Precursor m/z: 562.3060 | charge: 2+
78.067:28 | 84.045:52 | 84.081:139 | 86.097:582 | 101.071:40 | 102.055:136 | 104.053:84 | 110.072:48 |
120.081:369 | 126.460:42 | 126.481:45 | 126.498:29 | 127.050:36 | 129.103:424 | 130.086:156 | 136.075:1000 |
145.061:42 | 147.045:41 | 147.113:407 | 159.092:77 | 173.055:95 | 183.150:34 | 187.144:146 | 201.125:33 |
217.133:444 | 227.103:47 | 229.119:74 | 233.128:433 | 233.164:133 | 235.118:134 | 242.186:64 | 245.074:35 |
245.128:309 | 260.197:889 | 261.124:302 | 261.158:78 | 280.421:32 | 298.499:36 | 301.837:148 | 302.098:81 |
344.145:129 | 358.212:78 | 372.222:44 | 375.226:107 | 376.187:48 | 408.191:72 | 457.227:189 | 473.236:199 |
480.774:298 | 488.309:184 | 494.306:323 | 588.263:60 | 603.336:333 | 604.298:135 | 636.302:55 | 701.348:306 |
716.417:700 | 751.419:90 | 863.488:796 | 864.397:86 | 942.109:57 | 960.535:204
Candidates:
1. YPFIIDDLK	0.70
Matched peaks:
ion	m/z
y1 +K	147.113
y2 +L	260.197
y3 +D	375.226
y5 +ID	603.336
y6 +I	716.417
y7 +F	863.488
y8 +P	960.535
y8^2	480.774
b2 +YP	261.124
b3 +F	408.191
y1-H2O	129.103
y1-NH3	130.086
y2-H2O	242.186
a2	233.128
internal-ID-CO	201.125
internal-PF-CO	217.133
internal-ID	229.119
internal-FI-CO	233.164
internal-PF	245.128
internal-FI	261.158
internal-IDD	344.145
internal-PFI	358.212
internal-IIDD	457.227
internal-PFIIDD	701.348
imm K-NH3	84.081
imm L/I	86.097
imm F	120.081
imm Y	136.075

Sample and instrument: The sample analysed here came from Sordaria macrospora. The sample: strain: R19027 (wild type); genotype: wild type; genome: PRJNA391581; material: mycelium; time: 7 days; medium: BMM liquid medium; method: trypsin digestion, pH 8. Digestion was done with trypsin.